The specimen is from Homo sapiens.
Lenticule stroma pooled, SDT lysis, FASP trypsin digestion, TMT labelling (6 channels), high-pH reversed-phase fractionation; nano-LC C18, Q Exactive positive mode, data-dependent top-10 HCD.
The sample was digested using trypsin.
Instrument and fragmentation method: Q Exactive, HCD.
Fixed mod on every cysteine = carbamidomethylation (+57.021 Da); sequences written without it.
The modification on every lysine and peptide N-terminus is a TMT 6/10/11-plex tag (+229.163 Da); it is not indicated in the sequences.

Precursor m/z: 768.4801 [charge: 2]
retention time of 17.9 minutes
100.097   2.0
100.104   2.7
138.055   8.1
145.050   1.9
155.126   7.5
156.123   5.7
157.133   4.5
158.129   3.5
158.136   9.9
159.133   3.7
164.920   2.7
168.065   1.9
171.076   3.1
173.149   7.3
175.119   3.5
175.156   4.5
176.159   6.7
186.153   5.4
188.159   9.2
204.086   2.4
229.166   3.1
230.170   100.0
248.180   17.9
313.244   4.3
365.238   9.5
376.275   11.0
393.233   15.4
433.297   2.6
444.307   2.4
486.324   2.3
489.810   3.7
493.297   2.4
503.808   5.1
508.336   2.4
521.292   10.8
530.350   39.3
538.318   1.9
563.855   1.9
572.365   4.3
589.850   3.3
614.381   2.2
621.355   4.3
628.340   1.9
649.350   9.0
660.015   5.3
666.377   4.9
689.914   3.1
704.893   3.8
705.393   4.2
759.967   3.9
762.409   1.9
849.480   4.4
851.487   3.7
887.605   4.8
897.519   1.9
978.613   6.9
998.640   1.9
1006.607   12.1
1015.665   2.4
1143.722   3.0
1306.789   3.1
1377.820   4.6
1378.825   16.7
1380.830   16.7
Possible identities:
1) YQQKPGK [0.99]
Chemical formula: C62[13C]12H121N14[15N]3O17
Observed mass: 1534.946 Da
Fragment annotation:
* 230.170 = intact tag
* 365.238 = a1
* 376.275 = y1
* 393.233 = b1
* 433.297 = y2
* 444.307 = y4²⁺
* 493.297 = a2
* 503.808 = b4²⁺
* 508.336 = y5²⁺
* 521.292 = b2
* 530.350 = y3
* 563.855 = y6-NH3²⁺
* 572.365 = y6²⁺
* 614.381 = internal-QQK
* 621.355 = a3
* 649.350 = b3
* 759.967 = precursor-NH3²⁺
* 887.605 = y4
* 978.613 = a4
* 998.640 = y5-NH3
* 1006.607 = b4
* 1015.665 = y5
* 1143.722 = y6